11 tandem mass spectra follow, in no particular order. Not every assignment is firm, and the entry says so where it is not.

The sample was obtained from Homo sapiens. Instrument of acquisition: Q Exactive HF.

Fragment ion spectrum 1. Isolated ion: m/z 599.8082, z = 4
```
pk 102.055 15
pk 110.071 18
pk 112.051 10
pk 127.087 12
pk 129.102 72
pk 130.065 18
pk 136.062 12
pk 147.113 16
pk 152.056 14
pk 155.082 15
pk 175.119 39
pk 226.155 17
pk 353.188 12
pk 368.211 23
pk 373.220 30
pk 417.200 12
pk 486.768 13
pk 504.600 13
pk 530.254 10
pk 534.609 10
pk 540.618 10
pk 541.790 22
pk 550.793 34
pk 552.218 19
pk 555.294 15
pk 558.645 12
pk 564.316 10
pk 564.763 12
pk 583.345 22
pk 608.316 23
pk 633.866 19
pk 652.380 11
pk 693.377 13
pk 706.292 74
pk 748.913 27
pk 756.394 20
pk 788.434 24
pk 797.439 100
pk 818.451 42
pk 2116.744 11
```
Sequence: no reliable match
Measured neutral mass: 2395.204 Da

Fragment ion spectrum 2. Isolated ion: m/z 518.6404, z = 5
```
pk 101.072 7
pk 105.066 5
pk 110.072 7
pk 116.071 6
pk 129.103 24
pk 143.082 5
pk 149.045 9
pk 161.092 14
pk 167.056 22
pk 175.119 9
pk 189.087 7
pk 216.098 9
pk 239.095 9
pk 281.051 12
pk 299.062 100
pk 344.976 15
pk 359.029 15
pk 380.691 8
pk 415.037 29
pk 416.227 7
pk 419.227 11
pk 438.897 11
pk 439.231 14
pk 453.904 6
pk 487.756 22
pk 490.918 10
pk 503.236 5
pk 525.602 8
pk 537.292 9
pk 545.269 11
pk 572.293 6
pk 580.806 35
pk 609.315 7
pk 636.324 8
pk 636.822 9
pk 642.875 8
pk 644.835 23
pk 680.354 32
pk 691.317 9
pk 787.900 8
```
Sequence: TSNRYS[Phospho]PESQAQSVHHQRPGSR (0.85)
Molecular formula: C102H162N39O39P; Calculated mass: 2588.1630 Da; Source protein: Nuclear receptor corepressor 1 (NCOR1, O75376); Protein positions: 2097-2118; Measured neutral mass: 2588.166 Da
Annotation: [(101.072, "imm Q"), (110.072, "imm H"), (161.092, "a2"), (175.119, "y1"), (189.087, "b2"), (416.227, "y4"), (419.227, "y7(2+)"), (453.904, "y12(3+)"), (487.756, "y8(2+)"), (525.602, "y14(3+)"), (537.292, "y9(2+)"), (572.293, "y10-NH3(2+)"), (580.806, "y10(2+)"), (636.324, "y11-NH3(2+)"), (636.822, "y11-NH3(2+)+i"), (644.835, "y11(2+)"), (680.354, "y12(2+)"), (691.317, "b6-H3PO4"), (787.900, "y14(2+)")]

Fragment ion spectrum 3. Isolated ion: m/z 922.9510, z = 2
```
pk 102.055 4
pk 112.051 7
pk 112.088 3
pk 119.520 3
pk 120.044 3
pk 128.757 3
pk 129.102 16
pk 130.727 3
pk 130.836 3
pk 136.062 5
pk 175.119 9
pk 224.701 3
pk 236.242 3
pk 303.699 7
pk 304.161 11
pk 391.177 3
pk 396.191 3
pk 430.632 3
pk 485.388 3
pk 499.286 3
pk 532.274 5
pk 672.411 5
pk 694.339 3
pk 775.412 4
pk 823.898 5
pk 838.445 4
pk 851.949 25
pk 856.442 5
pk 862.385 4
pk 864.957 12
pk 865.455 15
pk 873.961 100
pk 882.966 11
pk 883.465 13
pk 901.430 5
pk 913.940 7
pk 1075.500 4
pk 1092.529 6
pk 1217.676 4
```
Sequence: unidentified
Measured neutral mass: 1843.887 Da

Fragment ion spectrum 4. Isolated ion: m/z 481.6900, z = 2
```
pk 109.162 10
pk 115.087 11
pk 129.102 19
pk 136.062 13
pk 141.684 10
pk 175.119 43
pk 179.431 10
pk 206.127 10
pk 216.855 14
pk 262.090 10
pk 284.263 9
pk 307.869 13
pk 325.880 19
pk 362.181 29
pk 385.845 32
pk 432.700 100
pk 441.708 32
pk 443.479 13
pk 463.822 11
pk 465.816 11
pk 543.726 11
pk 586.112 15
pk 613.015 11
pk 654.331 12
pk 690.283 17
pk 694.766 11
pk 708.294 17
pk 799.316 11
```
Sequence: no peptide assigned
Measured neutral mass: 961.365 Da

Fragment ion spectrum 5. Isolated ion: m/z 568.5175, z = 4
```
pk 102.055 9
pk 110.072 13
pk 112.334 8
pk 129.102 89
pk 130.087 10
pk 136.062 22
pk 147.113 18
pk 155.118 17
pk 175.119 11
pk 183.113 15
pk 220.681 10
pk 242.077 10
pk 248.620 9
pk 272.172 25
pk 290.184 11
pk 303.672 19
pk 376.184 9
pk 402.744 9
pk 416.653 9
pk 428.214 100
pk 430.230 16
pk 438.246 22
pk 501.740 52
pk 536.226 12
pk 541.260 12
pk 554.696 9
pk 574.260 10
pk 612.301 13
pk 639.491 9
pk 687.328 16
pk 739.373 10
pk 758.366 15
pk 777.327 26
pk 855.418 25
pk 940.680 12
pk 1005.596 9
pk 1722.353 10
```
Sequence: unknown
Measured neutral mass: 2270.041 Da

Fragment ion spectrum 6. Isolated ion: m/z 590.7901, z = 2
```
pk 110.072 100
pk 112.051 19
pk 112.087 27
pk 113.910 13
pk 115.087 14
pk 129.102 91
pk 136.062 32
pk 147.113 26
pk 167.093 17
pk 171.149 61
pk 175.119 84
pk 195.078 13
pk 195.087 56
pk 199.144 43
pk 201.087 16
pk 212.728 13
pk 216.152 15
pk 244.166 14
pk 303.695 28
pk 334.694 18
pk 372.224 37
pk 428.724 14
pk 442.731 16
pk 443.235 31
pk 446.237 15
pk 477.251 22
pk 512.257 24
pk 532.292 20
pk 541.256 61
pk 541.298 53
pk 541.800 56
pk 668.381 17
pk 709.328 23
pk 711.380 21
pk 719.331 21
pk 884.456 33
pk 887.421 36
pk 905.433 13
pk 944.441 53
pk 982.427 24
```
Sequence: not identified
Measured neutral mass: 1179.566 Da

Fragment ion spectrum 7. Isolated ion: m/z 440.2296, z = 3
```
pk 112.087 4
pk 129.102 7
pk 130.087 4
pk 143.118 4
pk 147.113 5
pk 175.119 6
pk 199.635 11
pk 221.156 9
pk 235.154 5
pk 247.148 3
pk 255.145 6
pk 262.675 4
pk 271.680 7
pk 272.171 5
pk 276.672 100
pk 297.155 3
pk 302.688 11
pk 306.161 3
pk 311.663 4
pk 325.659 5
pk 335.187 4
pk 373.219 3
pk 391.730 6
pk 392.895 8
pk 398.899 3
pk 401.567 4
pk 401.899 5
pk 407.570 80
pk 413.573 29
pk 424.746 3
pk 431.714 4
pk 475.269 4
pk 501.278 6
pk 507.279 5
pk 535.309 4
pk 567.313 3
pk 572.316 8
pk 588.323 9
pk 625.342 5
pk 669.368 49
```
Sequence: none found
Measured neutral mass: 1317.667 Da

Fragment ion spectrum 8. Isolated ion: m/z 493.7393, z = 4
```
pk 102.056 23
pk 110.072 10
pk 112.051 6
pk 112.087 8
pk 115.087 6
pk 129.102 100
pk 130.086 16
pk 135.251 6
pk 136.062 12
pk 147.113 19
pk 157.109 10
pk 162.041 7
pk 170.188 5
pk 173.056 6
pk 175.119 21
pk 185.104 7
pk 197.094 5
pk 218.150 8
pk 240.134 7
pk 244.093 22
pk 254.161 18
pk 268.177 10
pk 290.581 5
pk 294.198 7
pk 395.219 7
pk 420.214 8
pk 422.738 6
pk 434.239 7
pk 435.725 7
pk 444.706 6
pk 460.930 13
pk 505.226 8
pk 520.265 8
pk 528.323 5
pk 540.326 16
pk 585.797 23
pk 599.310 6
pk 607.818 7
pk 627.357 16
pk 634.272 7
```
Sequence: no confident match
Measured neutral mass: 1970.928 Da

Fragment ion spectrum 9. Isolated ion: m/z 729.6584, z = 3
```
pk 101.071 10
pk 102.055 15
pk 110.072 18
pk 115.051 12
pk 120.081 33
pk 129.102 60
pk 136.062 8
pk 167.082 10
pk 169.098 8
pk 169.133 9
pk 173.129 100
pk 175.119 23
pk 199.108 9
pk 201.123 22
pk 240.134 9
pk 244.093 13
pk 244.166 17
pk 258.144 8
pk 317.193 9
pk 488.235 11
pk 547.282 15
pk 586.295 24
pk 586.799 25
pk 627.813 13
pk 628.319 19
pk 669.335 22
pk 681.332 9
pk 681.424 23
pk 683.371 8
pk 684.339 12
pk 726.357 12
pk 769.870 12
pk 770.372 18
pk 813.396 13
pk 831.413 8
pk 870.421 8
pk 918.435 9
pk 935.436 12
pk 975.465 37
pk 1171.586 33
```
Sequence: no reliable match
Measured neutral mass: 2185.953 Da

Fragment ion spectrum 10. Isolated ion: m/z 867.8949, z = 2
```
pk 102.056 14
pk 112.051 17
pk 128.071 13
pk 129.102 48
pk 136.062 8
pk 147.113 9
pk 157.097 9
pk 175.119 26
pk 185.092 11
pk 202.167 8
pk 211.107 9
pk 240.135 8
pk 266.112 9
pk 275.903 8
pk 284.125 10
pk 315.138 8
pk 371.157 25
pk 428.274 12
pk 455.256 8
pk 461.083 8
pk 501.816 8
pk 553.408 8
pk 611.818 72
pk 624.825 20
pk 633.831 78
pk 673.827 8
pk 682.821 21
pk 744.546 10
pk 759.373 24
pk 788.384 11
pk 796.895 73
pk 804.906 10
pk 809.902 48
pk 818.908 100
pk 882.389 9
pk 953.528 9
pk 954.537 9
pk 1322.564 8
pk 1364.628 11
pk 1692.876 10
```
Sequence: no reliable match
Measured neutral mass: 1733.775 Da

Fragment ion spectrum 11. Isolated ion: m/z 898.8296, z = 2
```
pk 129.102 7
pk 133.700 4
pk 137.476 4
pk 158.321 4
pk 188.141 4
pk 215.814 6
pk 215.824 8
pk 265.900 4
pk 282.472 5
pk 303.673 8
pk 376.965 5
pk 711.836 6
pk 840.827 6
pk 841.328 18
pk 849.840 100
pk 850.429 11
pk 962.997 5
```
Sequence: no confident match
Measured neutral mass: 1795.645 Da